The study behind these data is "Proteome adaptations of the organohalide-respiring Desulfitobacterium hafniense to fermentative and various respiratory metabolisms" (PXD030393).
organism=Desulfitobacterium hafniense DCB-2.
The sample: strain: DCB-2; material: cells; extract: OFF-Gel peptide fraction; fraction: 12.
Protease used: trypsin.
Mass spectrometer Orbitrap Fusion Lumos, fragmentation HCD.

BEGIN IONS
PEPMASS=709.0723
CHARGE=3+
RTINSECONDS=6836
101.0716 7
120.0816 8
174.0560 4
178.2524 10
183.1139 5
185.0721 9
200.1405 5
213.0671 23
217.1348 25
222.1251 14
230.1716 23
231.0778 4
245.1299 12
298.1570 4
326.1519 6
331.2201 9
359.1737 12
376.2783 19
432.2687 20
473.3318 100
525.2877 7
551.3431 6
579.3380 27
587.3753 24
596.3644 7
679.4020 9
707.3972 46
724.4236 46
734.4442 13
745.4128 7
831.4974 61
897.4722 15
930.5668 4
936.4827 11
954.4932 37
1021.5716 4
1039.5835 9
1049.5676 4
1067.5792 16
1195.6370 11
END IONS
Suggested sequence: (tmt)-TTFQW(kyn)GIQVPFNPK(tmt)
How sure: 90%
Theoretical neutral mass: 2124.1774 Da
Mass error: +8.3 ppm
Explained intensity: 77%
Backbone bonds with an ion: 13 of 13
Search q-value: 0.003
Protein: Methionine--tRNA ligase (metG, B8FY31)
Taxon: Desulfitobacterium hafniense
Measured neutral mass: 2124.195 Da
Stretches of unproven order: none
Labelled peaks:
- y1, 376.2783
- y2, 473.3318
- y3, 587.3753
- y4, 734.4442
- y5, 831.4974
- y6, 930.5668
- b1, 331.2201
- b2, 432.2687
- b3, 579.3380
- b4, 707.3972
- b5, 897.4722
- b6, 954.4932
- b7, 1067.5792
- b8, 1195.6370
- b6-H2O, 936.4827
- b7-H2O, 1049.5676
- a3, 551.3431
- a4, 679.4020
- a7, 1039.5835
- int(PF-CO), 217.1348
- int(PF), 245.1299
- int(PFN), 359.1737
- imm Q, 101.0716
- imm F, 120.0816
- cleaved tag, 230.1716